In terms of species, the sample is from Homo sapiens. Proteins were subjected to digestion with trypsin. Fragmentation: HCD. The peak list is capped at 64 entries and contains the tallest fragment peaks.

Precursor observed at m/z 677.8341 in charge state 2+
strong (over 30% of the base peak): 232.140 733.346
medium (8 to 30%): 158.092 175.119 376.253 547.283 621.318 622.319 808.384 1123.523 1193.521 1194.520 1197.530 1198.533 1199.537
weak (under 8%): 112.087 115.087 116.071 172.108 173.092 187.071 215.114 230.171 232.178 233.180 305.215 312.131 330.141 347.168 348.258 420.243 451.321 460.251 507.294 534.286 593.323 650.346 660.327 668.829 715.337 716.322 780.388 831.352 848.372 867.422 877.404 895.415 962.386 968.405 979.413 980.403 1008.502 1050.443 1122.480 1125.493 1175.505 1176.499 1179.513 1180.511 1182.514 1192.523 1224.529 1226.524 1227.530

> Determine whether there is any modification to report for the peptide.
Yes; a TMTpro tag on the N-terminus and deamidation on N3.

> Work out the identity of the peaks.
y2+ 232.140, y7+ 733.346, y5+ 547.283, b3+ 622.319, y1+ 175.119, y1-NH3+ 158.092, b1+ 376.253, b8+ 1123.523, b5+ 808.384, b6+ 895.415, y2-NH3+ 215.114, whole tag 305.215, y3-NH3+ 330.141, y9+ 979.413, imm(R-NH3) 112.087, b2+ 507.294, a1+ 348.258, y3+ 347.168, y8+ 848.372, b6-H2O+ 877.404, a5+ 780.388, y7-H2O+ 715.337, y9-NH3+ 962.386, y4+ 460.251, b7+ 1008.502, a6+ 867.422, y7-NH3+ 716.322, int(GE) 187.071, y8-NH3+ 831.352, precursor-H2O++ 668.829

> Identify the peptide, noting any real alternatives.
{"[TMTpro]-AMN[Deamidated]GESLDGR": "confident"}

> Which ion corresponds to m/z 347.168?
m/z: 347.168 | Ion: y3+ | Description: the last 3 residues (DGR), charge 1+

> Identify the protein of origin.
RNA-binding protein 3 (RBM3, P98179), residues 66 to 75.

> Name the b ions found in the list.
b1, b2, b3, b5, b6, b7 and b8.

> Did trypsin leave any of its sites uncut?
None present.